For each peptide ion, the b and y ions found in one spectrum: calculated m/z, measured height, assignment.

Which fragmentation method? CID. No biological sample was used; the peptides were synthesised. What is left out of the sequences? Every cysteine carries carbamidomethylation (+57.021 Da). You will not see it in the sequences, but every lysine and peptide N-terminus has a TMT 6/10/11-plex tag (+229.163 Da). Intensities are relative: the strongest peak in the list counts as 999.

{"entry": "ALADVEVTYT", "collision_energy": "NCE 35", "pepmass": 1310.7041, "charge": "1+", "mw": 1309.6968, "Mz": [414.291, 485.328, 600.355, 699.424, 828.466, 927.535, 1010.504, 1028.583, 1191.646], "I": [50, 60, 559, 270, 839, 999, 500, 669, 280], "assignment": ["b2", "b3", "b4", "b5", "b6", "b7", "y9", "b8", "b9"]}

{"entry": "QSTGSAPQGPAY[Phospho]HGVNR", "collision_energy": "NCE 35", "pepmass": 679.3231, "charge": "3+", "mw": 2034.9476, "Mz": [289.162, 291.659, 358.229, 388.230, 413.174, 445.261, 448.692, 497.219, 525.729, 546.308, 582.311, 589.759, 603.330, 638.285, 690.362, 717.320, 745.830, 761.399, 796.354, 824.870, 825.340, 839.870, 874.404, 896.377, 931.425, 986.510, 993.430, 1043.532, 1050.452, 1211.622, 1275.563], "I": [30, 10, 40, 20, 40, 140, 20, 380, 320, 40, 180, 100, 50, 679, 170, 10, 30, 999, 60, 20, 110, 20, 70, 50, 80, 220, 250, 160, 230, 10, 30], "assignment": ["y2", "y5^2", "b1", "y3", "y6^2", "b2", "y7^2", "y8^2", "y9^2", "b3", "y5", "y10^2", "b4", "y11^2", "b5", "y13^2", "y14^2", "b6", "y15^2", "b14^2", "y6", "y16^2", "b15^2", "y7", "b16^2", "b8", "y8", "b9", "y9", "b11", "y11"]}

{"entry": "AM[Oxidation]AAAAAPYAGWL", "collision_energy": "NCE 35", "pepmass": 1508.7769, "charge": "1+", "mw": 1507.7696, "Mz": [448.243, 519.280, 590.317, 661.354, 706.356, 732.391, 777.393, 803.428, 900.481, 990.504, 1063.544, 1134.582, 1191.603, 1208.577, 1377.682], "I": [20, 40, 140, 230, 130, 509, 50, 999, 10, 10, 130, 230, 140, 10, 310], "assignment": ["b2", "b3", "b4", "b5", "y6", "b6", "y7", "b7", "b8", "y10", "b9", "b10", "b11", "y12", "b12"]}

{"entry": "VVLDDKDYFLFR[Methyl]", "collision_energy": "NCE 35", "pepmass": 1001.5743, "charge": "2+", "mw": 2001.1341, "Mz": [329.239, 336.203, 428.307, 449.287, 541.391, 564.855, 596.355, 616.355, 622.369, 656.418, 673.869, 703.900, 731.382, 759.419, 771.445, 777.434, 787.924, 833.976, 837.459, 874.446, 907.511, 1128.703, 1231.704, 1243.730, 1346.731, 1406.793, 1461.758, 1553.862, 1574.842, 1666.946, 1673.910, 1814.014], "I": [110, 10, 170, 20, 100, 20, 40, 300, 70, 440, 300, 50, 80, 999, 539, 230, 100, 390, 170, 80, 330, 40, 400, 799, 320, 40, 100, 30, 90, 40, 100, 70], "assignment": ["b1", "y2", "b2", "y3", "b3", "b6^2", "y4", "y7^2", "b7^2", "b4", "y8^2", "b8^2", "y9^2", "y5", "b5", "b9^2", "y10^2", "b10^2", "y11^2", "y6", "b11^2", "b6", "y7", "b7", "y8", "b8", "y9", "b9", "y10", "b10", "y11", "b11"]}

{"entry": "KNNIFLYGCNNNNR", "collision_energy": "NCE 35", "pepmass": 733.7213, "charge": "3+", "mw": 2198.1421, "Mz": [294.218, 351.239, 396.164, 403.205, 408.261, 464.803, 506.207, 517.248, 538.337, 562.749, 587.428, 594.879, 631.291, 636.283, 676.411, 692.825, 701.471, 704.921, 784.937, 791.321, 806.868, 815.514, 841.958, 848.343, 898.980, 928.598, 956.001, 1011.406, 1013.022, 1075.666, 1124.490, 1188.750, 1271.559, 1384.643, 1612.729], "I": [40, 20, 10, 20, 410, 500, 30, 50, 999, 10, 30, 949, 60, 20, 400, 40, 370, 240, 30, 110, 20, 20, 40, 400, 30, 40, 60, 430, 190, 30, 180, 30, 230, 20, 10], "assignment": ["b1^2", "b2^2", "y6^2", "y3", "b3^2", "b4^2", "y8^2", "y4", "b5^2", "y9^2", "b1", "b6^2", "y5", "y10^2", "b7^2", "y11^2", "b2", "b8^2", "b9^2", "y6", "y13^2", "b3", "b10^2", "y7", "b11^2", "b4", "b12^2", "y8", "b13^2", "b5", "y9", "b6", "y10", "y11", "y13"]}

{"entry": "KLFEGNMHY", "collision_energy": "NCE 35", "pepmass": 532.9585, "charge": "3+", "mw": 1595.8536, "Mz": [294.218, 319.140, 350.760, 424.294, 488.815, 505.724, 517.326, 574.347, 621.245, 639.868, 708.397], "I": [10, 50, 20, 20, 40, 10, 50, 490, 10, 999, 80], "assignment": ["b1^2", "y2", "b2^2", "b3^2", "b4^2", "y8^2", "b5^2", "b6^2", "y5", "b7^2", "b8^2"]}

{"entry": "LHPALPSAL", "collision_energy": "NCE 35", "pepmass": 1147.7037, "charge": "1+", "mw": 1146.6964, "Mz": [343.254, 387.224, 480.313, 500.308, 577.366, 648.403, 668.398, 761.487, 805.457, 858.540, 945.572, 1016.609], "I": [40, 50, 360, 20, 30, 280, 120, 999, 110, 20, 40, 200], "assignment": ["b1", "y4", "b2", "y5", "b3", "b4", "y7", "b5", "y8", "b6", "b7", "b8"]}

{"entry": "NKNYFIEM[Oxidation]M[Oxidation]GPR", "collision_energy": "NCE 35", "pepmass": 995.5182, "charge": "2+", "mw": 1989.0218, "Mz": [623.264, 978.577, 1238.730, 1367.772], "I": [250, 500, 250, 999], "assignment": ["y5", "b4", "b6", "b7"]}